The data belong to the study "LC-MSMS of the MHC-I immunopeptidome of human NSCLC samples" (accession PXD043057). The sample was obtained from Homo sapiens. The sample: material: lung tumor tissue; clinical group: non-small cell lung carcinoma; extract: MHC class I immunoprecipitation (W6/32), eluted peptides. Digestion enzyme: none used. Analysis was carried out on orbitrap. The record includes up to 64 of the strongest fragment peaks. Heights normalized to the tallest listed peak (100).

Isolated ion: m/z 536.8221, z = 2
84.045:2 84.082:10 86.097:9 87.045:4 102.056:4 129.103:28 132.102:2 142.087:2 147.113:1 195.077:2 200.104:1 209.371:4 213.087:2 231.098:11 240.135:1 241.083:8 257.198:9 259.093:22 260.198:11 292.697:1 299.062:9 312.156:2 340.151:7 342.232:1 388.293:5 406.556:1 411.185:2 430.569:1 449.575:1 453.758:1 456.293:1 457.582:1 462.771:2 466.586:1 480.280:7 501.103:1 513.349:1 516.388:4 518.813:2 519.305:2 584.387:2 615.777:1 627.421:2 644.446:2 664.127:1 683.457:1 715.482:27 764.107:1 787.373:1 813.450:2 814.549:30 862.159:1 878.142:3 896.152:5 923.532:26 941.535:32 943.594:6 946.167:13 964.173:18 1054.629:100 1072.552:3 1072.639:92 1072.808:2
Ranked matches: {"EEVAQKKKI": "firm, 99%"}
Modifications: none
Chemical formula: C47H85N13O15
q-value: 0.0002
Source protein: Large ribosomal subunit protein uL22 (RPL17, P18621)
Protein positions: 162-170
Protein's organism: Homo sapiens
Measured neutral mass: 1071.630 Da
Explained peaks:
84.045  imm. E-H2O
84.082  imm. K-NH3
86.097  imm. L/I
102.056  a1
132.102  y1
231.098  a2
241.083  b2-H2O
259.093  b2
260.198  y2
340.151  b3-H2O
388.293  y3
411.185  b4-H2O
456.293  int AQKK
513.349  int QKKK
516.388  y4
627.421  y5-NH3
644.446  y5
715.482  y6
813.450  b7
814.549  y7
923.532  b8-H2O
941.535  b8
943.594  y8
1072.639  precursor